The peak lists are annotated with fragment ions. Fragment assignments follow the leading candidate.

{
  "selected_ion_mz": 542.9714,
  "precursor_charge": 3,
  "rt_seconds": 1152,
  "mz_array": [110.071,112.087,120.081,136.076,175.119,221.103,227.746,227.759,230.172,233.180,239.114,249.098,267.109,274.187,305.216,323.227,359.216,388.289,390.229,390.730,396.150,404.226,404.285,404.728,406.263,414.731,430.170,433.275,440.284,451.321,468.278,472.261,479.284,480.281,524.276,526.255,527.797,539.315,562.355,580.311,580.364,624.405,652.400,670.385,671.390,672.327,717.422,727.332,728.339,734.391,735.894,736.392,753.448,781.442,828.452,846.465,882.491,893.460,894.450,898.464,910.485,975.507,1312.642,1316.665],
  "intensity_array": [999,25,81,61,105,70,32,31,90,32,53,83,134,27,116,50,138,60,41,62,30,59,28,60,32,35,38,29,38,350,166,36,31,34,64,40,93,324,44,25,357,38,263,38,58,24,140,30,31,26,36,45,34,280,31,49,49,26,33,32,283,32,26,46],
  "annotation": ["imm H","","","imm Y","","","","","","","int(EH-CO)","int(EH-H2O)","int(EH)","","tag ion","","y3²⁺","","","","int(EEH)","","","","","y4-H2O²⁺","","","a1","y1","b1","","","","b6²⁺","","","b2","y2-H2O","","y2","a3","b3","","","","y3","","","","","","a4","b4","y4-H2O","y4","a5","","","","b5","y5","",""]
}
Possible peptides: {"(tmtpro)-YALEEHEK(tmtpro)": "confident, 99%"}
Chemical formula: C61[13C]14H117N13[15N]4O22 | Calculated monoisotopic mass: 1625.8910 Da | Error: +0.8 ppm | From protein: Protein unc-13 homolog B (UNC13B, O14795) | Species: Homo sapiens | Neutral mass: 1625.892 Da | Order taken from the database: none

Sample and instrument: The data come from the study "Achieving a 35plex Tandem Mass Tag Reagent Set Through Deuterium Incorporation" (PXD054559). Sample source (organism): Homo sapiens. Recorded for this sample: material: cells. Enzyme: trypsin. Precursors were fragmented using HCD.